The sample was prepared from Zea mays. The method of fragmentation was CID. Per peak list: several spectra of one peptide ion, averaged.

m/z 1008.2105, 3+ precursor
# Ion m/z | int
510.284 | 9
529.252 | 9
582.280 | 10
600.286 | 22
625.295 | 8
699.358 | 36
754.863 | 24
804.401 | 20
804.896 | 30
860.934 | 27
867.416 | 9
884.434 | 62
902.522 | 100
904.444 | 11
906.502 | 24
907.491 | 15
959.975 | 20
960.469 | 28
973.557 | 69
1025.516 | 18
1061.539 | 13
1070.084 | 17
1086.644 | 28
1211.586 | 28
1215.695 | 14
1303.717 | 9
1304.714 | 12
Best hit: GELAASAVNAPMVPAEVLSELAPFVVLAEK (90%)
PTMs: none
Molecular formula: C137H224N32O42S
Calculated mass: 3021.6097 Da
Share of listed intensity explained: 66%
Order not fixed by the main ion series: G1-S6, N9-A10, P11-V13, P14-S19, P23-K30
Peak assignments: 510.284: internal PAEVL | 529.252: b6 | 582.280: b7-H2O | 600.286: b7 | 625.295: internal PMVPAE | 699.358: b8 | 867.416: b10-NH3 | 884.434: b10 | 902.522: y8 | 906.502: y17^2 | 973.557: y9 | 1070.084: y20^2 | 1086.644: y10 | 1211.586: b13 | 1215.695: y11